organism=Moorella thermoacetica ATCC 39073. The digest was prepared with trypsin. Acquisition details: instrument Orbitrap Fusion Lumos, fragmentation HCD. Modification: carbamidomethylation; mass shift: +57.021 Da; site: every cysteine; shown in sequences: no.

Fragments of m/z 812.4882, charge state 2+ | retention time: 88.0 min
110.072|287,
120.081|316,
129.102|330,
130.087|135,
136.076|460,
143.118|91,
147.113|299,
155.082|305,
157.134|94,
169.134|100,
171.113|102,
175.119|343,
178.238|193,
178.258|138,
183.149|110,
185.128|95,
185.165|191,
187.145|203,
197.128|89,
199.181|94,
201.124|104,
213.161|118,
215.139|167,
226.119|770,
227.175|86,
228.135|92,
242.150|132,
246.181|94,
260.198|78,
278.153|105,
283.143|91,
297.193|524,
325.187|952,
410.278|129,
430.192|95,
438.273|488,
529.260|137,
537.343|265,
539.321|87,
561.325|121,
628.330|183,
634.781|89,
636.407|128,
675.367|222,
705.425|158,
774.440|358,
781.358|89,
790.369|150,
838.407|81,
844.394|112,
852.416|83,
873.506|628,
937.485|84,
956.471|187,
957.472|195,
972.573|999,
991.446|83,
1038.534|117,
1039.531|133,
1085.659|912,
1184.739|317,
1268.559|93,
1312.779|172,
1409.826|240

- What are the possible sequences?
  - ITPGAVIVVVNSEVVK	99%

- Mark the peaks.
  129.10: y1-18 | 130.09: y1-17 | 147.11: y1 | 187.15: a2 | 197.13: b2-18 | 215.14: b2 | 226.12: int PGA | 228.14: int GAV | 246.18: y2 | 325.19: int PGAV | 430.19: int VNSE | 438.27: int PGAVI | 537.34: int PGAVIV | 539.32: b6 | 561.33: y5 | 675.37: y6 | 705.43: y14^2+ | 774.44: y7 | 873.51: y8 | 972.57: y9 | 1085.66: y10 | 1184.74: y11 | 1312.78: y13 | 1409.83: y14

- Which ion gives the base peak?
  m/z 972.573 represents y9, namely the last 9 residues (VVVNSEVVK), charge 1+.